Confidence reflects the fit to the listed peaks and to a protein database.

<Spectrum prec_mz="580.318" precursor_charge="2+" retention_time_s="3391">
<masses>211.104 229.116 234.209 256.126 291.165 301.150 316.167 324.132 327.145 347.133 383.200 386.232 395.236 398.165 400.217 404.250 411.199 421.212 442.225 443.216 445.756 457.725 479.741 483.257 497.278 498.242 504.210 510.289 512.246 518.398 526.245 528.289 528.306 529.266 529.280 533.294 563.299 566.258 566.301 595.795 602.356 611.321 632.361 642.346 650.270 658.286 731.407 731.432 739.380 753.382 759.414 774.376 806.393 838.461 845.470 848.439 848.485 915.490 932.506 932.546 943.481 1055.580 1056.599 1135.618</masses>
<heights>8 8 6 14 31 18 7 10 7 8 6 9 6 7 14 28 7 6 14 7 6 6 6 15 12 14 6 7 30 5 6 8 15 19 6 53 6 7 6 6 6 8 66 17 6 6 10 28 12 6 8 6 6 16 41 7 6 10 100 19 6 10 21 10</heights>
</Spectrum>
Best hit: NLSNVVEISGK
Confidence in the match: very high
Modifications: none; Elemental formula: C49H86N14O18; Calculated monoisotopic mass: 1158.6245 Da; Intensity explained: 45%; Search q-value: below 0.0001; Organism: Schizosaccharomyces pombe; Observed mass: 1158.621 Da; Residues whose order the peaks leave open: N1-L2, S9-K11
Fragment matches: y9+ (932.506), y6+ (632.361), y5+ (533.294), y8+ (845.470), y3+ (291.165), y4+ (404.250), y7+ (731.432), int(SNV) (301.150), int(SNVV) (400.217), y9-NH3+ (915.490), b2-NH3+ (211.104), b4-H2O+ (411.199)

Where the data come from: Sample: Schizosaccharomyces pombe 927. Recorded for this sample: material: mitochondria; extract: anti-cMyc immunoprecipitate. Proteins were cut into peptides with trypsin. Spectrometer: timsTOF Pro.